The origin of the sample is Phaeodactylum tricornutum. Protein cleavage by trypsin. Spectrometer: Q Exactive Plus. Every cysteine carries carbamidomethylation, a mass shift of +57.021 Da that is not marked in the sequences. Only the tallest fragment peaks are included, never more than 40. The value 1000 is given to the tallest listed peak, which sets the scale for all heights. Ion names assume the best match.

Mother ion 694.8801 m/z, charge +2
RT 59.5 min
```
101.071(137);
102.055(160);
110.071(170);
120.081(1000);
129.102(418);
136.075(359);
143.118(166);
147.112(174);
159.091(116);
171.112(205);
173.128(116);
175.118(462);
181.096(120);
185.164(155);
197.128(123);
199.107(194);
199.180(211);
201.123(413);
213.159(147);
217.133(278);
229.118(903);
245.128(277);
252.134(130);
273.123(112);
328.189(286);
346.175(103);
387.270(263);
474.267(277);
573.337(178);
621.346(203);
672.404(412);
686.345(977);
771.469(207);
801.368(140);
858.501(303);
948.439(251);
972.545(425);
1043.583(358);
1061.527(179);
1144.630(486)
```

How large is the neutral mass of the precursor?
1387.746 Da, where the mass equals 2 times (m/z − 1.00728).

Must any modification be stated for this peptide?
Negative.

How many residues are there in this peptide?
It has 13 residues.

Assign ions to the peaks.
175.118 -> y_1, 387.270 -> y_3, 573.337 -> y_5, 672.404 -> y_6, 771.469 -> y_7, 858.501 -> y_8, 972.545 -> y_9, 1043.583 -> y_10, 1144.630 -> y_11, 621.346 -> y_12(2+), 245.128 -> b_2, 346.175 -> b_3, 328.189 -> y_6-NH3(2+), 217.133 -> a_2, 143.118 -> int. VA-CO, 171.112 -> int. VA, 181.096 -> int. PT-H2O, 185.164 -> int. IV-CO, 199.107 -> int. PT, 201.123 -> int. DI-CO, 213.159 -> int. IV, 229.118 -> int. DI, 120.081 -> imm(F)

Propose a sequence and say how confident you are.
FPTANSVVADIVR, 99%

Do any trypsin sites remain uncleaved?
Count: 0.

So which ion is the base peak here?
m/z 120.081 is assigned as imm(F), that is, the immonium ion of phenylalanine.

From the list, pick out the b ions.
b2 and b3.